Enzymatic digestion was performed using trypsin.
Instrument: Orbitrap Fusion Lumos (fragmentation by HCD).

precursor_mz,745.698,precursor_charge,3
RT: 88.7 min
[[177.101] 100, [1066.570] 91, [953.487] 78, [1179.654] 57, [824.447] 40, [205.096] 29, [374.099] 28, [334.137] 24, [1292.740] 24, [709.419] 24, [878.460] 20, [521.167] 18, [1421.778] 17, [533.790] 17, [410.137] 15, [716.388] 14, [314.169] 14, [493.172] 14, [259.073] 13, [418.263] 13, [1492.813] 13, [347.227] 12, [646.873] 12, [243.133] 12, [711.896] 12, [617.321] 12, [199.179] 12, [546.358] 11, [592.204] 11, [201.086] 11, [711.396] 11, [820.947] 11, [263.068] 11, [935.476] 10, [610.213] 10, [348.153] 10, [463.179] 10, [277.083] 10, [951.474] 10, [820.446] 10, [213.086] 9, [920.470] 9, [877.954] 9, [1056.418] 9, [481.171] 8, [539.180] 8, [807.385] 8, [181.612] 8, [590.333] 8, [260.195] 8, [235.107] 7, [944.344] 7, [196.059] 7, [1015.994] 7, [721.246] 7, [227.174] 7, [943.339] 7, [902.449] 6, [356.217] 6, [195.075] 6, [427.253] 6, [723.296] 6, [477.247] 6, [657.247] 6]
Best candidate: GFEM[Oxidation]DFAELLLEDYKASLK, 99%
PTMs: oxidation on M4
Elemental formula: C102H155N21O33S
Monoisotopic mass: 2234.0817 Da
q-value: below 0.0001
Neutral mass: 2234.072 Da
Order taken from the database: G1-F2, L18-K19
Interpreted peaks:
260.195 → y2
347.227 → y3
418.263 → y4
546.358 → y5
709.419 → y6
824.447 → y7
953.487 → y8
477.247 → y8++
1066.570 → y9
533.790 → y9++
1179.654 → y10
590.333 → y10++
1292.740 → y11
646.873 → y11++
1421.778 → y12
711.396 → y12++
1492.813 → y13
820.446 → y14++
877.954 → y15++
951.474 → y16++
1015.994 → y17++
205.096 → b2
334.137 → b3
481.171 → b4
943.339 → b8
1056.418 → b9
935.476 → y8-H2O
177.101 → a2
199.179 → internal LL-CO
201.086 → internal AE
227.174 → internal LL
243.133 → internal EL
259.073 → internal EM[Oxidation]-H2O
263.068 → internal M[Oxidation]D
277.083 → internal EM[Oxidation]
314.169 → internal AEL
348.153 → internal FAE
356.217 → internal ELL
410.137 → internal M[Oxidation]DF
427.253 → internal AELL
463.179 → internal DFAE
539.180 → internal FEM[Oxidation]D
711.896 → y12++ isotope
820.947 → y14++ isotope
944.344 → b8 isotope